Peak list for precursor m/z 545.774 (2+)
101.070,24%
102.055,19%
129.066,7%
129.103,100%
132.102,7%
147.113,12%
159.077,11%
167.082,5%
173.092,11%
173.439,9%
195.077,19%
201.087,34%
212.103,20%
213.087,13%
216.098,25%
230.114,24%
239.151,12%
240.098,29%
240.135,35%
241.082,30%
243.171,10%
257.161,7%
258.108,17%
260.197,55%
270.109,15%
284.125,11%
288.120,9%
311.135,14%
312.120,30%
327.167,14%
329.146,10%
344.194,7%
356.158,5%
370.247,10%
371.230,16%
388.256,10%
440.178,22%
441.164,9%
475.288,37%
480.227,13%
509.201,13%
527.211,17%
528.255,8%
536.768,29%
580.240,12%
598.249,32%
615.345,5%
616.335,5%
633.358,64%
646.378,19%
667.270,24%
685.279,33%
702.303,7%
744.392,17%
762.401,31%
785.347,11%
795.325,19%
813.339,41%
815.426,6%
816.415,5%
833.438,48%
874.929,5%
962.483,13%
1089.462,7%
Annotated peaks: y(1) 132.102; y(2) 260.197; y(3) 388.256; y(4) 475.288; y(6) 633.358; y(7) 762.401; y(8) 833.438; y(9) 962.483; b(2) 258.108; b(3) 329.146; b(9)^2 480.227; y(2)-17 243.171; y(3)-18 370.247; y(3)-17 371.230; y(6)-18 615.345; y(6)-17 616.335; y(7)-18 744.392; y(8)-18 815.426; y(8)-17 816.415; b(2)-18 240.098; b(2)-17 241.082; b(3)-18 311.135; b(3)-17 312.120; b(4)-18 440.178; b(4)-17 441.164; b(5)-18 527.211; b(6)-18 598.249; b(7)-18 685.279; b(8)-18 813.339; a(1) 101.070; a(2) 230.114; parent-18^2 536.768; internal SA 159.077; internal EA-28 173.092; internal EA 201.087; internal SQ 216.098; internal QK 257.161; internal AES-18 270.109; internal AES 288.120; internal SQK 344.194; immonium E 102.055
ID: QEAESASQKI, probability 99%
PTMs: none
Chemical formula: C44H75N13O19
Cleavages seen: 8 of 9
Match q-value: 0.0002
Source protein: Rho GTPase-activating protein 29 (ARHGAP29, Q52LW3)
Species: Homo sapiens
Observed mass: 1089.533 Da

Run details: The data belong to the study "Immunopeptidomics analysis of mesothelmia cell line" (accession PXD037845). Sample from Homo sapiens. Enzyme: none (no digestion step). For these measurements the instrument was Orbitrap Fusion.